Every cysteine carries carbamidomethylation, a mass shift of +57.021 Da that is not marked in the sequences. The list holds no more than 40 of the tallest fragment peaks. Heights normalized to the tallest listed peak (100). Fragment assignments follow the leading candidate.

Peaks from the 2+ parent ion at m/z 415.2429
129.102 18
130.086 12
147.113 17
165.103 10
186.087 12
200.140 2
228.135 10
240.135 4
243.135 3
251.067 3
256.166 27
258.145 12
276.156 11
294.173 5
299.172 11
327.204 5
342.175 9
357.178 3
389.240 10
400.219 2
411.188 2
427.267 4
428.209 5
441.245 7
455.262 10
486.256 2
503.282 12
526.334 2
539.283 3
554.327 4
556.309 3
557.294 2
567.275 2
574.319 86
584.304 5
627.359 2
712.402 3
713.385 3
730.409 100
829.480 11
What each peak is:
m/z 147.113: y1 +K
m/z 276.156: y2 +E
m/z 389.240: y3 +L
m/z 503.282: y4 +N
m/z 574.319: y5 +A
m/z 730.409: y6 +K[+27.9949]
m/z 256.166: b2 +VK[+27.9949]
m/z 327.204: b3 +A
m/z 441.245: b4 +N
m/z 554.327: b5 +L
m/z 129.102: y1-H2O
m/z 130.086: y1-NH3
m/z 258.145: y2-H2O
m/z 486.256: y4-NH3
m/z 556.309: y5-H2O
m/z 557.294: y5-NH3
m/z 712.402: y6-H2O
m/z 713.385: y6-NH3
m/z 526.334: a5
m/z 829.480: precursor
m/z 186.087: internal AN
m/z 200.140: internal K[+27.9949]A-CO
m/z 228.135: internal K[+27.9949]A
m/z 243.135: internal LE
m/z 299.172: internal ANL
m/z 342.175: internal K[+27.9949]AN
m/z 357.178: internal NLE
m/z 455.262: internal K[+27.9949]ANL
Plausible peptides:
  VK[+27.9949]ANLEK | 90%
Calculated monoisotopic mass: 828.4705 Da | Precursor error: +0.9 ppm | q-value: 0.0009 | Species: Homo sapiens | Neutral mass: 828.471 Da

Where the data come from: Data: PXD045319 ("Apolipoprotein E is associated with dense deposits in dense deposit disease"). The sample material stems from Homo sapiens. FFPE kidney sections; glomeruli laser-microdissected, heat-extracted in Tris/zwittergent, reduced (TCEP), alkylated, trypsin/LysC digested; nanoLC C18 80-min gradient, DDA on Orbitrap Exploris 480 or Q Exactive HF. Digest: trypsin.